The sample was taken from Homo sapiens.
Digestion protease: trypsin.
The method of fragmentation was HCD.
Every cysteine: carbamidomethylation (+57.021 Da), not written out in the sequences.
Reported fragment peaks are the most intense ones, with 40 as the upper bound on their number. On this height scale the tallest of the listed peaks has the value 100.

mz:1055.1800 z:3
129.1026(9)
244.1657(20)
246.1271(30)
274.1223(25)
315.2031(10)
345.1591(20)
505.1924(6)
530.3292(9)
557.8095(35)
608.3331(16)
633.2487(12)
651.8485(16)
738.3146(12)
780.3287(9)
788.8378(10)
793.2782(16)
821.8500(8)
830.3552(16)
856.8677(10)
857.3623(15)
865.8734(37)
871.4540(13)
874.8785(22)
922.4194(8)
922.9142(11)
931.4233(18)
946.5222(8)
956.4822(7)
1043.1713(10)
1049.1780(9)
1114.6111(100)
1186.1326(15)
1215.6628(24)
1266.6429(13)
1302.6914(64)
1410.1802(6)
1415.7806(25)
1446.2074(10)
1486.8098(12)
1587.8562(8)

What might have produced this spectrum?
CIACQCPSKQNQTTAISTPASSEISKAPK [99%]

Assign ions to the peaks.
- y2, 244.1657
- y3, 315.2031
- y5, 530.3292
- y9, 946.5222
- y11, 1114.6111
- y11^2, 557.8095
- y12, 1215.6628
- y12^2, 608.3331
- y13, 1302.6914
- y13^2, 651.8485
- y14, 1415.7806
- y15, 1486.8098
- y16, 1587.8562
- y23^2, 1186.1326
- y26^2, 1410.1802
- b2, 274.1223
- b3, 345.1591
- b4, 505.1924
- b5, 633.2487
- b6, 793.2782
- b12^2, 738.3146
- b13^2, 788.8378
- b15^2, 874.8785
- b16^2, 931.4233
- y1-18, 129.1026
- b13-17^2, 780.3287
- b14-18^2, 830.3552
- b15-18^2, 865.8734
- b16-18^2, 922.4194
- b16-17^2, 922.9142
- a2, 246.1271
- precursor-18^3, 1049.1780

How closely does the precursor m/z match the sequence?
The m/z should be 1055.1775 in theory, so the error is +2.3 ppm.